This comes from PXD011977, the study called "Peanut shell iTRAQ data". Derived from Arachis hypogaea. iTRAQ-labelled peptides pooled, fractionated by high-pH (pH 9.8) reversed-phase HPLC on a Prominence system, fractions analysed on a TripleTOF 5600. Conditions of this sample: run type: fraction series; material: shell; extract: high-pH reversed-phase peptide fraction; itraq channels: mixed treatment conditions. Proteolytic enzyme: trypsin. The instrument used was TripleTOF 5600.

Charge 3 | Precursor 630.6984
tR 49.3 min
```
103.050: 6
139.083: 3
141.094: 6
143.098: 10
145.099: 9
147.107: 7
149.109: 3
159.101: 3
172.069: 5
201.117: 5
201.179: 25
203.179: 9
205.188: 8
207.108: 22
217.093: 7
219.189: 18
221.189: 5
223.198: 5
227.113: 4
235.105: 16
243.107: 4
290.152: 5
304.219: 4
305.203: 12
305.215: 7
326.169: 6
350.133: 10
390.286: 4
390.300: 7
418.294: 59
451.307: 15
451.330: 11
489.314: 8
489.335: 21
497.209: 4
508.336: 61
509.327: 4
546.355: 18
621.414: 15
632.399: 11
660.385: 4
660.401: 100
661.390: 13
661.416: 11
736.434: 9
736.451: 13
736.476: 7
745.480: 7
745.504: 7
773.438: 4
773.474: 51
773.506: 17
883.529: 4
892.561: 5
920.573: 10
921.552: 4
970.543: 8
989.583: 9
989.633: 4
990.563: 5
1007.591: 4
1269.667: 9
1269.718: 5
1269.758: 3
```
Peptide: (+304.21)-LAGNLFSFDIGK(+304.21) (firm)
Modified residues: an iTRAQ 8-plex tag on the N-terminus and an iTRAQ 8-plex tag on K12
Molecular formula: C74[13C]14H140N20[15N]2O23
Calculated monoisotopic mass: 1889.0872 Da
Error: -7.3 ppm
Intensity explained: 56%
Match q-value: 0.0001
Neutral mass: 1889.073 Da
Order taken from the database: G11-K12
Peak labels: 508.34 (y2 +GK(+304.21)), 621.41 (y3 +I), 736.45 (y4 +D), 883.53 (y5 +F), 970.54 (y6 +S), 418.29 (b1 +(+304.21)-L), 489.34 (b2 +A), 546.36 (b3 +G), 660.40 (b4 +N), 773.47 (b5 +L), 1007.59 (b7 +FS), 1269.67 (b9 +FD), 989.58 (b7-18), 990.56 (b7-17), 390.30 (a1), 632.40 (a4), 745.48 (a5), 235.11 (FS internal), 243.11 (AGN internal), 350.13 (SFD internal)